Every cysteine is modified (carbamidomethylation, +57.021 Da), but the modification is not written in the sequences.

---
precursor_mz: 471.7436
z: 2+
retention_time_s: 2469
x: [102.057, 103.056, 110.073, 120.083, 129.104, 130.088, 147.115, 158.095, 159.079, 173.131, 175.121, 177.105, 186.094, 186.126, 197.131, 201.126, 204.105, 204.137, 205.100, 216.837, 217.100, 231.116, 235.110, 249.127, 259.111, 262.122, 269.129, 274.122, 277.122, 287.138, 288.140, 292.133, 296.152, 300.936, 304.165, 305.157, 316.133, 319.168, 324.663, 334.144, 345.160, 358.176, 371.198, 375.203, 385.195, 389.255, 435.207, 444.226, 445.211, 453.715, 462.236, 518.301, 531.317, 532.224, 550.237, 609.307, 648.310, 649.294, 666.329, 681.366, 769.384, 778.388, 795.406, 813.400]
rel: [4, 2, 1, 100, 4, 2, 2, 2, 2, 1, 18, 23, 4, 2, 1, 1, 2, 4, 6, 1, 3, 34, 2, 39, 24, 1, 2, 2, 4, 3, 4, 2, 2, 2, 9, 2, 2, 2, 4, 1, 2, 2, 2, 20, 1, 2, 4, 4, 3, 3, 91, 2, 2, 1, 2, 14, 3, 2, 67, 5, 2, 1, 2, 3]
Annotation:
102.057: imm E
120.083: imm F
158.095: y(1)-NH3
175.121: y(1)
262.122: b(2)
389.255: y(3)
518.301: y(4)
681.366: y(5)
778.388: y(6)-NH3
795.406: y(6)
Peptide: FNYETLR (near certain, 99%)
Modified residues: none | Formula: C43H63N11O13 | Theoretical neutral mass: 941.4607 Da | Precursor mass error: +12.7 ppm | Explained intensity: 24% | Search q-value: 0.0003 | Measured neutral mass: 941.473 Da

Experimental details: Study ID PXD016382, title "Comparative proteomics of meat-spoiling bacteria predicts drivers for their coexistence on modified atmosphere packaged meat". Experimental condition: material: bacterial cells; medium: meat simulation medium; time: exponential growth phase. Proteolysis: trypsin. Peptides were fragmented with HCD and the spectra were recorded on Q Exactive HF-X.